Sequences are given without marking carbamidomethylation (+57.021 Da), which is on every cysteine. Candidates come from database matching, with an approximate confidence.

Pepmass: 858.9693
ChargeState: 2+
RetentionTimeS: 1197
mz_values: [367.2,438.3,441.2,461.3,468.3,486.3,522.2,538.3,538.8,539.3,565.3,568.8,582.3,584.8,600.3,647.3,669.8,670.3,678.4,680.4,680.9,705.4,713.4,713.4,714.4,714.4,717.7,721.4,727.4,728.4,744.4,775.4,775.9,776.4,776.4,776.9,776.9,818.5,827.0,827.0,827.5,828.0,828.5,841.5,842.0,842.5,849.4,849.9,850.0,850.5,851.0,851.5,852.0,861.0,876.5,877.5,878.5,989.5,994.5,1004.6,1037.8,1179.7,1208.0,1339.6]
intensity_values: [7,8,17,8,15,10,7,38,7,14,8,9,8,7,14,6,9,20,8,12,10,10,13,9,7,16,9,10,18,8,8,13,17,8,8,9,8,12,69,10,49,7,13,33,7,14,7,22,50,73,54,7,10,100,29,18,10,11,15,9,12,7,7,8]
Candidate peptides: {"ELDKNLKPIKPM(ox)QF": "99%"}
Precursor mass error: -2.3 ppm
Share of listed intensity explained: 25%
Bond coverage: 7 of 13
Neutral mass: 1715.924 Da
Peak labels: y3 at 441.2 | y4 at 538.3 | y7 at 876.5 | y8 at 1004.6 | y11²⁺ at 680.4 | b4 at 486.3 | b5 at 600.3 | b6 at 713.4 | b7 at 841.5 | b10 at 1179.7 | b4-H2O at 468.3 | b5-H2O at 582.3 | precursor-H2O²⁺ at 850.0 | y7+i at 877.5

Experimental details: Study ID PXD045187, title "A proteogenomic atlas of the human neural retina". The sample originates from Homo sapiens. Enzyme used for proteolysis: chymotrypsin. Data acquired on timsTOF Pro 2. Fragments were measured at unit resolution, so match them within 0.5 m/z.